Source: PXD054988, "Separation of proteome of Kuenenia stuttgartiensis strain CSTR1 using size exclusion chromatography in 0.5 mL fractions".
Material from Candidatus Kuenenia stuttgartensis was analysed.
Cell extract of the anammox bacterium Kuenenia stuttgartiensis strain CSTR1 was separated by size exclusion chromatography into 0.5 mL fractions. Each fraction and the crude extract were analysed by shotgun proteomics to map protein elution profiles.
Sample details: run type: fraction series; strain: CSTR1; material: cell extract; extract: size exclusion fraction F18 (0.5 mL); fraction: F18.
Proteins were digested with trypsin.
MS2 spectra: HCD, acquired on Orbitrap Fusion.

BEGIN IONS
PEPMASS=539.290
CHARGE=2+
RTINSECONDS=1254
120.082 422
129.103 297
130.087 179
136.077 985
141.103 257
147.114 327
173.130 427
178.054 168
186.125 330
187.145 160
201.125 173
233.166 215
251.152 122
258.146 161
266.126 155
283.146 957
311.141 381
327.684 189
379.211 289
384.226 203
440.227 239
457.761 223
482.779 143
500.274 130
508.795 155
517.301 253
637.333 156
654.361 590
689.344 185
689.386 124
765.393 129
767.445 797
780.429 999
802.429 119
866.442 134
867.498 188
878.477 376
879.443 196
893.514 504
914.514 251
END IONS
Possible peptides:
  YFLHQIEK: 99%
PTMs: none
Theoretical neutral mass: 1076.5655 Da
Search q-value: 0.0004
From protein: Chaperone protein HtpG (HtpG, Q1PZN3)
Peak identities: y1+ = 147.11 | y4+ = 517.30 | y5+ = 654.36 | y5++ = 327.68 | y6+ = 767.45 | y6++ = 384.23 | y7+ = 914.51 | y7++ = 457.76 | b2+ = 311.14 | b5+ = 689.34 | b6+ = 802.43 | y1-H2O+ = 129.10 | y1-NH3+ = 130.09 | y2-H2O+ = 258.15 | y4-NH3+ = 500.27 | y5-NH3+ = 637.33 | a2+ = 283.15 | int(LH) = 251.15 | int(HQ) = 266.13 | int(LHQ) = 379.21 | F immonium = 120.08 | Y immonium = 136.08